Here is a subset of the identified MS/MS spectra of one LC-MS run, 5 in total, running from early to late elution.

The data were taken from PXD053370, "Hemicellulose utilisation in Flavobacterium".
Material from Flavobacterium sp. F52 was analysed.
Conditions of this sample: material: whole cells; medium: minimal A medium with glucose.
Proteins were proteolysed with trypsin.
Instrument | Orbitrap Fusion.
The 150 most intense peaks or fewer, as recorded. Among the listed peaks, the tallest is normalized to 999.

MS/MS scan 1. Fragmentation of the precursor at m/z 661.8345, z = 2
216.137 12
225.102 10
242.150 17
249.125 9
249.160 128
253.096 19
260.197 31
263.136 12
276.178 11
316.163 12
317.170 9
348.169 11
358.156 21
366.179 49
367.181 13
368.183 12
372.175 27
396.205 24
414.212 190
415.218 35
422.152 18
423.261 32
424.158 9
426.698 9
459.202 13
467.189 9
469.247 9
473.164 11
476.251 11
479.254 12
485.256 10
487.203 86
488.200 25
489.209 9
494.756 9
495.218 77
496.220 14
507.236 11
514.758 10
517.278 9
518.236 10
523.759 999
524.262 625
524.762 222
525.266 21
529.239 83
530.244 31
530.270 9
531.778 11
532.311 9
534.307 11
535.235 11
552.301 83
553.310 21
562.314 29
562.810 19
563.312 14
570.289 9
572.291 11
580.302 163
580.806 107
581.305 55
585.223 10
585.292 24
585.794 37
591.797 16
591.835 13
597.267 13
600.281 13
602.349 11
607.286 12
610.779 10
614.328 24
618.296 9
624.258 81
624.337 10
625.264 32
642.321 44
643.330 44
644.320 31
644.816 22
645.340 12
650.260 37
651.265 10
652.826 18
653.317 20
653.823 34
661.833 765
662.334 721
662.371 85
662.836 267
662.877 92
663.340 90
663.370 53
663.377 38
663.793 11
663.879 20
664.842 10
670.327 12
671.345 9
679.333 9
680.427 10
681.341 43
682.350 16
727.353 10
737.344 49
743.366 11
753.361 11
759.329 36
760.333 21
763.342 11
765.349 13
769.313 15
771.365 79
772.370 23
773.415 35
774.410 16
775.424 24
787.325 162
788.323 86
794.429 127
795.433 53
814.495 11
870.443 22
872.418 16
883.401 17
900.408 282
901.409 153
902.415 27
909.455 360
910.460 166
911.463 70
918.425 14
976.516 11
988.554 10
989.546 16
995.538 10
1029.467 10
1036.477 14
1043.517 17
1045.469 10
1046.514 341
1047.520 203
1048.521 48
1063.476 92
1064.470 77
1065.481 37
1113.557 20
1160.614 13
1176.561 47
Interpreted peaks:
y(2) +IK	260.197
y(3) +Y	423.261
y(4) +E	552.301
y(5) +E	681.341
y(6) +L	794.429
y(7) +D	909.455
y(8) +H	1046.514
y(8) 2+	523.759
y(9) 2+ +I	580.302
b(3) +YIH	414.212
b(4) +D	529.239
b(5) +L	642.321
b(6) +E	771.365
b(7) +E	900.408
b(8) +Y	1063.476
b(9) +I	1176.561
y(8)-H2O 2+	514.758
b(3)-H2O	396.205
b(6)-H2O	753.361
b(8)-H2O	1045.469
a(2)	249.160
a(5)	614.328
a(6)	743.366
a(7)	872.418
precursor-H2O 2+	652.826
precursor-NH3 2+	653.317
precursor 2+	661.833
internal IHD	366.179
internal LEE	372.175
internal EEY	422.152
internal DLEE	487.203
internal HDLE	495.218
internal LEEY	535.235
internal IHD isotope	367.181
b(3) isotope	415.218
internal HDLE isotope	496.220
y(8) 2+ isotope	524.262
y(8) 2+ 2nd isotope	524.762
y(8) 2+ 3rd isotope	525.266
b(4) isotope	530.244
y(4) isotope	553.310
y(9) 2+ isotope	580.806
y(9) 2+ 2nd isotope	581.305
precursor 2+ isotope	662.334
precursor 2+ 2nd isotope	662.836
precursor 2+ 3rd isotope	663.340
y(5) isotope	682.350
b(6) isotope	772.370
y(6) isotope	795.433
b(7) isotope	901.409
b(7) 2nd isotope	902.415
y(7) isotope	910.460
y(7) 2nd isotope	911.463
y(8) isotope	1047.520
y(8) 2nd isotope	1048.521
b(8) isotope	1064.470
b(8) 2nd isotope	1065.481
Matches: {"YIHDLEEYIK": "99%"}
Mods: none

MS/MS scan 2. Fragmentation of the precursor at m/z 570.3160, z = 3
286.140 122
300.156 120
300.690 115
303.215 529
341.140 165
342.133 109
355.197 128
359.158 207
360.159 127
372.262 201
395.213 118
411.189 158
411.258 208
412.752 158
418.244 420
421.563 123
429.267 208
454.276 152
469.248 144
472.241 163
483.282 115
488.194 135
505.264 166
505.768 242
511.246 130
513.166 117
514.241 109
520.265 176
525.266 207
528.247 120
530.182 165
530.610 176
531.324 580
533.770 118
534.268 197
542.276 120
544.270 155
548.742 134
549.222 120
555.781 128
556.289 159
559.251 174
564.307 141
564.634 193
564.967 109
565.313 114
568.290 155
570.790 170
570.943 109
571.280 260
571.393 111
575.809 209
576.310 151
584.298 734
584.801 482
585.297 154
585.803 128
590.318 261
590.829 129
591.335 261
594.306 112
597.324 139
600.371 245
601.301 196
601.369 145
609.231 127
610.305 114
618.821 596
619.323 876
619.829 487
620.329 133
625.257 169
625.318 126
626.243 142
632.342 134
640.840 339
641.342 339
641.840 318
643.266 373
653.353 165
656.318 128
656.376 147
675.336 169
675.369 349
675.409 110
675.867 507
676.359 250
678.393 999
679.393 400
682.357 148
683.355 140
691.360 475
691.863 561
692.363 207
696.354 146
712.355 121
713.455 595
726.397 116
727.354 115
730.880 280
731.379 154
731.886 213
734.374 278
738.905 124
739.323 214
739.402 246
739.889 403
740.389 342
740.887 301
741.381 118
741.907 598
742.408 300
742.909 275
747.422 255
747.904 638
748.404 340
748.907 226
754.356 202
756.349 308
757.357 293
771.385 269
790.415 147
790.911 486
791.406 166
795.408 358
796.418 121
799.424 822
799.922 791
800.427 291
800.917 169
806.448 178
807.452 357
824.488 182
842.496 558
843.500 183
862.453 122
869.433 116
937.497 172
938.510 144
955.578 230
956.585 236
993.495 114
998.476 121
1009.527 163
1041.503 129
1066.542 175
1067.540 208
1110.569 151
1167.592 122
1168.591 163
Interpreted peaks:
y(4)	454.276
y(5) +H	591.335
y(7) +GV	747.422
y(8) +D	862.453
y(9) +F	1009.527
y(9) 2+	505.264
y(10) +T	1110.569
y(10) 2+	555.781
y(11) +G	1167.592
y(11) 2+	584.298
y(12) 2+ +L	640.840
y(13) 2+ +T	691.360
y(14) 2+ +L	747.904
b(4)	429.267
y(13)-H2O 2+	682.357
y(14)-H2O 2+	738.905
y(14)-NH3 2+	739.402
b(4)-H2O	411.258
b(12)-H2O 2+	619.323
b(13)-H2O 2+	675.867
precursor-H2O 3+	564.307
precursor-NH3 3+	564.634
precursor-NH3 3+ isotope	564.967
y(11) 2+ isotope	584.801
y(11) 2+ 2nd isotope	585.297
y(11) 2+ 3rd isotope	585.803
b(12)-H2O 2+ isotope	619.829
b(12)-H2O 2+ 2nd isotope	620.329
y(12) 2+ isotope	641.342
y(12) 2+ 2nd isotope	641.840
y(13) 2+ isotope	691.863
y(13) 2+ 2nd isotope	692.363
y(14) 2+ isotope	748.404
y(14) 2+ 2nd isotope	748.907
y(11) isotope	1168.591
Matches: {"TILTLGTFDGVHIGHK": "99%"}
Mods: none

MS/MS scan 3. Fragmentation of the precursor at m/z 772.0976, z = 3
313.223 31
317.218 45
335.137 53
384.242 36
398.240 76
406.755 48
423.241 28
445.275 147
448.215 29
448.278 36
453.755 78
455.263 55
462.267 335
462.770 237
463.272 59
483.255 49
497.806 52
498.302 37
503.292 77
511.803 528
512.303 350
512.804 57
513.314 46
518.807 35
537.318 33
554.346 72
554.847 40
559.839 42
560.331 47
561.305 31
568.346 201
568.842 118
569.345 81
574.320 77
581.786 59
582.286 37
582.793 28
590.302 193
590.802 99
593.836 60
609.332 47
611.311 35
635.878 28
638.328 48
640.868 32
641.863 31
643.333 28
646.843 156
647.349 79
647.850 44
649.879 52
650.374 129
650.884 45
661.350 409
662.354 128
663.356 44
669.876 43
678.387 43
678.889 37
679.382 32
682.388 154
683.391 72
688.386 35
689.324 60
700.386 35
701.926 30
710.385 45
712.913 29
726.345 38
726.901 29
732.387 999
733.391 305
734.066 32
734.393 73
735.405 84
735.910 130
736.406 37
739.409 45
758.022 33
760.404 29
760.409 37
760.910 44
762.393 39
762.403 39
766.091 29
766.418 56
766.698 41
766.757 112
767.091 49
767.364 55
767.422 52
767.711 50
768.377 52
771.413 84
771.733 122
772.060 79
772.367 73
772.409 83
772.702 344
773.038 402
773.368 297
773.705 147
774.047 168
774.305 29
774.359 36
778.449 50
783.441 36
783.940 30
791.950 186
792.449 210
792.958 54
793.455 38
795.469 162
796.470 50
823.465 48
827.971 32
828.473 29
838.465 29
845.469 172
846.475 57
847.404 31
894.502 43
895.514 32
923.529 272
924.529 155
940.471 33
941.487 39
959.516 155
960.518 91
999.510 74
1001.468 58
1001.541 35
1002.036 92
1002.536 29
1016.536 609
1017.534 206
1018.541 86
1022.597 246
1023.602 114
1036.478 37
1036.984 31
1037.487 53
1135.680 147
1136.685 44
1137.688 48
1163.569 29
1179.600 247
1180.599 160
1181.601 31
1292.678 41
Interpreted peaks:
y(3) +VAK	317.218
y(5) +GA	445.275
y(6) +E	574.320
y(7) +S	661.350
y(8) +A	732.387
y(9) +L	845.469
y(9) 2+	423.241
y(10) +N	959.516
y(11) +G	1016.536
y(12) +Y	1179.600
y(12) 2+	590.302
y(13) +L	1292.678
y(13) 2+	646.843
y(15) 2+ +QV	760.409
y(20) 2+	1001.541
b(3) +ALK	313.223
b(6) +PTG	568.346
b(7) +N	682.388
b(8) +I	795.469
b(8) 2+	398.240
b(9) +Q	923.529
b(9) 2+	462.267
b(10) +V	1022.597
b(10) 2+	511.803
b(11) +L	1135.680
b(12) 2+ +Y	649.879
b(13) 2+ +G	678.387
b(14) 2+ +N	735.405
b(15) 2+ +L	791.950
y(7)-H2O	643.333
y(11)-NH3	999.510
y(12)-NH3 2+	581.786
y(13)-NH3 2+	638.328
b(8)-NH3	778.449
b(9)-NH3 2+	453.755
b(10)-NH3 2+	503.292
b(12)-H2O 2+	640.868
b(13)-NH3 2+	669.876
b(14)-NH3 2+	726.901
b(15)-NH3 2+	783.441
precursor-H2O 3+	766.091
precursor-NH3 3+	766.418
internal YGN	335.137
internal LYGN	448.215
internal NIQV	455.263
internal PTGNI	483.255
internal PTGNIQ	611.311
b(9) 2+ isotope	462.770
b(9) 2+ 2nd isotope	463.272
b(10) 2+ isotope	512.303
b(10) 2+ 2nd isotope	512.804
b(6) isotope	569.345
y(12)-NH3 2+ isotope	582.286
y(12) 2+ isotope	590.802
y(13) 2+ isotope	647.349
y(13) 2+ 2nd isotope	647.850
y(7) isotope	662.354
y(7) 2nd isotope	663.356
b(13) 2+ isotope	678.889
b(7) isotope	683.391
y(8) isotope	733.391
y(8) 2nd isotope	734.393
b(14) 2+ isotope	735.910
b(14) 2+ 2nd isotope	736.406
y(15) 2+ isotope	760.910
precursor-NH3 3+ isotope	766.757
precursor-NH3 3+ 2nd isotope	767.091
precursor-NH3 3+ 3rd isotope	767.422
b(15)-NH3 2+ isotope	783.940
b(15) 2+ isotope	792.449
b(8) isotope	796.470
y(9) isotope	846.475
b(9) isotope	924.529
y(10) isotope	960.518
y(11) isotope	1017.534
y(11) 2nd isotope	1018.541
b(10) isotope	1023.602
b(11) isotope	1136.685
b(11) 2nd isotope	1137.688
y(12) isotope	1180.599
y(12) 2nd isotope	1181.601
Matches: {"ALKPTGNIQVLYGNLASEGAVAK": "99%"}
Mods: none

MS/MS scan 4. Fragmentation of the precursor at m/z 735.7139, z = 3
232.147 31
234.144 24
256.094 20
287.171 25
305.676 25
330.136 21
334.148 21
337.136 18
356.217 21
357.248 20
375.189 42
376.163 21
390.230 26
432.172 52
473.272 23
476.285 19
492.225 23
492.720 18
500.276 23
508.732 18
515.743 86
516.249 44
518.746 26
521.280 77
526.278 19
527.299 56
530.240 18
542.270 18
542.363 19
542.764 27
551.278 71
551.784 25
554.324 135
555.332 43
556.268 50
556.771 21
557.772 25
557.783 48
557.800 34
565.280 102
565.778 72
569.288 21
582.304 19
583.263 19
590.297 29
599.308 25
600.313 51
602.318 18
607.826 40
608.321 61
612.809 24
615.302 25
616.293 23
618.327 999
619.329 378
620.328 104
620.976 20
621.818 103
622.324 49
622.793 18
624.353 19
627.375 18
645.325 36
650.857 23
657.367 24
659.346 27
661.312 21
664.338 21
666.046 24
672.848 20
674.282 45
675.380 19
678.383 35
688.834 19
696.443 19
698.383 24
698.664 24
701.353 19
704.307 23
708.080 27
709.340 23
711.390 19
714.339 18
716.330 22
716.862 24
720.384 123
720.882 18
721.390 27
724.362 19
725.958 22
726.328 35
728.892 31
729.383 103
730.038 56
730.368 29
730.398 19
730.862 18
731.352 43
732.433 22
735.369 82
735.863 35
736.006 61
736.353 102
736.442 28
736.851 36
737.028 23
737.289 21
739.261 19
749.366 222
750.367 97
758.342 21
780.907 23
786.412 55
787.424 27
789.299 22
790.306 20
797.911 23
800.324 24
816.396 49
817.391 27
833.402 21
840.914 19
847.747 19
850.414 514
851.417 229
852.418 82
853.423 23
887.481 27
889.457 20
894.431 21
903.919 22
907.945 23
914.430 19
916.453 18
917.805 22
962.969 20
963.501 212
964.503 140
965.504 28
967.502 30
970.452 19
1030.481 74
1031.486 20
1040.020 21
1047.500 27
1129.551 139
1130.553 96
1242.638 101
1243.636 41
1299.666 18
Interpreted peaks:
y(5)	521.280
y(6) +P	618.327
y(7) +M	749.366
y(7) 2+	375.189
y(8) +T	850.414
y(9) +I	963.501
b(5)	600.313
b(6) +T	701.353
b(7) +D	816.396
b(9) +VD	1030.481
b(9) 2+	515.743
b(10) +V	1129.551
b(10) 2+	565.280
b(11) +I	1242.638
b(11) 2+	621.818
b(13) 2+ +IT	728.892
y(3)-CH4SO	287.171
y(3)-NH3	334.148
y(8)-CH4SO	786.412
y(8)-NH3	833.402
y(17)-NH3 2+	916.453
b(5)-H2O	582.304
b(10)-H2O 2+	556.268
b(11)-H2O 2+	612.809
b(13)-NH3 2+	720.384
precursor-NH3 3+	730.038
b(9) 2+ isotope	516.249
b(10)-H2O 2+ isotope	556.771
b(10) 2+ isotope	565.778
y(6) isotope	619.329
y(6) 2nd isotope	620.328
b(11) 2+ isotope	622.324
b(13)-NH3 2+ isotope	720.882
precursor-NH3 3+ isotope	730.368
y(7) isotope	750.367
y(8) isotope	851.417
y(8) 2nd isotope	852.418
y(8) 3rd isotope	853.423
y(9) isotope	964.503
y(9) 2nd isotope	965.504
b(9) isotope	1031.486
b(10) isotope	1130.553
b(11) isotope	1243.636
Matches: {"IKDGWTDVDVIITMPAVM[+15.9949]GK": "99%"}
Mods: oxidation on M18

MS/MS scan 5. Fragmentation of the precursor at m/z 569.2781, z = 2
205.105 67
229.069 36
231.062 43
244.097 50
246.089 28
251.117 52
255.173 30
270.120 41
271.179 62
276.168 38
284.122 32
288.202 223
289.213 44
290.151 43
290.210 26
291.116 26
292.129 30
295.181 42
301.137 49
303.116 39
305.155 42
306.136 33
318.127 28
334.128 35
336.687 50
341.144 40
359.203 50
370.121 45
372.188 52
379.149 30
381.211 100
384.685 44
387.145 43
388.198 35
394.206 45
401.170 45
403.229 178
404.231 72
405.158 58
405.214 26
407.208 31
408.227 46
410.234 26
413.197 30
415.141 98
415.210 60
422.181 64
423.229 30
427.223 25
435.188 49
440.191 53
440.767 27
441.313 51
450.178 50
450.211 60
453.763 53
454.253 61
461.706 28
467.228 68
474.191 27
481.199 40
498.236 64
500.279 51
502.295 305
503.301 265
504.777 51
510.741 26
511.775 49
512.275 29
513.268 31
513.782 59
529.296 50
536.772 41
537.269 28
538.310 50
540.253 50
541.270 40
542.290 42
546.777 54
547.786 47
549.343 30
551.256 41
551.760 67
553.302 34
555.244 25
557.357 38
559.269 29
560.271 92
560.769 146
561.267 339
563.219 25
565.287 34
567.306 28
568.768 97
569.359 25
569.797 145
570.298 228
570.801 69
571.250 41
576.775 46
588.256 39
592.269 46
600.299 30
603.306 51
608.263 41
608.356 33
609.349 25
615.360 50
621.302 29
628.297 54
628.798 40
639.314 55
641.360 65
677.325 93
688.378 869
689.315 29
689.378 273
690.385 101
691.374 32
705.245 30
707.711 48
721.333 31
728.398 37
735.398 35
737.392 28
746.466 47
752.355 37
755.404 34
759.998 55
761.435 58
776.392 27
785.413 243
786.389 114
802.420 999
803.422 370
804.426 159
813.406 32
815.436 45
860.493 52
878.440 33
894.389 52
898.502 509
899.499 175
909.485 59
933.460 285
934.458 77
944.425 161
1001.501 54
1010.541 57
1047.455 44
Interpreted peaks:
y(2) +LR	288.202
y(3) +D	403.229
y(4) +V	502.295
y(5) +W	688.378
y(6) +N	802.420
y(7) +M	933.460
y(7) 2+	467.228
b(4)	450.178
y(2)-NH3	271.179
b(3)-H2O	318.127
a(4)	422.181
precursor-H2O 2+	560.271
precursor-NH3 2+	560.769
y(3) isotope	404.231
y(5) isotope	689.378
y(5) 2nd isotope	690.385
y(6) isotope	803.422
y(6) 2nd isotope	804.426
y(7) isotope	934.458
Matches: {"GFMNWVDLR": "99%"}
Mods: none